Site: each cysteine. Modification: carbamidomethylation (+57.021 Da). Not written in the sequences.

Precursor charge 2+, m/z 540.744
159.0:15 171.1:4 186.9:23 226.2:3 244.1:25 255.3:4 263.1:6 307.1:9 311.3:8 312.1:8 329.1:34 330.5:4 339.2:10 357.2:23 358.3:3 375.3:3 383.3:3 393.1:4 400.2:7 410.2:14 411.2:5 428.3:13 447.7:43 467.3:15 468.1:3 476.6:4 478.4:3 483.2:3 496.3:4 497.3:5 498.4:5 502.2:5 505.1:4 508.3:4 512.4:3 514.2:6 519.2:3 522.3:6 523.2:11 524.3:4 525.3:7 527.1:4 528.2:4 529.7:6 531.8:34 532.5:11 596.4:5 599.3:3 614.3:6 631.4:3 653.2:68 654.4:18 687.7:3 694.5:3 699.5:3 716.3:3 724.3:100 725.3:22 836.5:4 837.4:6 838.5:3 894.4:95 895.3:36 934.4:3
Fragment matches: 307.1 [y2 +CK]; 467.3 [y3 +C]; 653.2 [y5 +DA]; 724.3 [y6 +A]; 837.4 [y7 +L]; 894.4 [y8 +G]; 447.7 [y8++]; 497.3 [y9++ +V]; 186.9 [b2 +SV]; 244.1 [b3 +G]; 357.2 [b4 +L]; 428.3 [b5 +A]; 614.3 [b7 +DA]; 934.4 [b9 +CC]; 226.2 [b3-H2O]; 339.2 [b4-H2O]; 410.2 [b5-H2O]; 525.3 [b6-H2O]; 159.0 [a2]; 329.1 [a4]; 531.8 [p-H2O++]; 532.5 [p-NH3++]; 358.3 [b4 iso1]; 411.2 [b5-H2O iso1]; 468.1 [y3 iso1]; 654.4 [y5 iso1]; 725.3 [y6 iso1]; 838.5 [y7 iso1]; 895.3 [y8 iso1]
Peptide: SVGLADACCK
Probability correct: 0.99
Mods: only the fixed ones
Chemical formula: C42H73N13O16S2
Share of listed intensity explained: 81%
Backbone bonds with an ion: 8 of 9
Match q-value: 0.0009
Source protein: Insulin-like domain-containing protein (GIV32, Q5GAI4)
Order not fixed by the main ion series: D6-A7

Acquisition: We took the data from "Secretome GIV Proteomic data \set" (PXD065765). The specimen is from Grouper iridovirus. Sample conditions: strain: grouper kidney (GK) cell line; material: culture supernatant (secretome); treatment: Grouper iridovirus infection; dose: MOI 0.1; time: 24 hours post infection; extract: 0.1 µm filtered, 3 kDa concentrated supernatant proteins. Peptides were produced with trypsin as the protease. Measured on LTQ Orbitrap Velos (CID). The fragment scans are low resolution (about ±0.5 m/z).